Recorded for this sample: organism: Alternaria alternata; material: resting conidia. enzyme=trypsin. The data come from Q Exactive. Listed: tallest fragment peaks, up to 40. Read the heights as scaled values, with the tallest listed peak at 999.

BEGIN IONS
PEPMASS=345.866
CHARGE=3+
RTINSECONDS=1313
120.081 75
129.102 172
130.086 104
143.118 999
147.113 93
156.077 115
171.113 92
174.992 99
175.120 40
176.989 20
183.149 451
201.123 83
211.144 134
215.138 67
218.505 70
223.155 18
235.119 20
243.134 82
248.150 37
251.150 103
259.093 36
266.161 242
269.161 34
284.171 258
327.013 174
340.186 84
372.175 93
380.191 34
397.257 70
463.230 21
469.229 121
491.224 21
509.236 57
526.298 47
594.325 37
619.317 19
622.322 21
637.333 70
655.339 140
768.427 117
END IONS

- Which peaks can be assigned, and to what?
  129.10 -> y1-18, 130.09 -> y1-17, 143.12 -> a2, 147.11 -> y1, 171.11 -> b2, 183.15 -> internal IP-28, 211.14 -> internal IP, 215.14 -> internal LE-28, 223.16 -> internal IH-28, 243.13 -> internal LE, 251.15 -> internal IH, 259.09 -> internal EE, 266.16 -> y2-18, 284.17 -> y2, 340.19 -> internal PLE, 372.18 -> internal LEE, 380.19 -> internal EIH, 397.26 -> y3, 469.23 -> internal PLEE, 509.24 -> internal EEIH, 526.30 -> y4, 637.33 -> y5-18, 655.34 -> y5, 768.43 -> y6

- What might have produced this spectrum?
  1. GIPLEEIHK, probability 99%

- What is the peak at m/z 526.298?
  Assignment for m/z 526.298: y4, i.e. the last 4 residues (EIHK), charge 1+.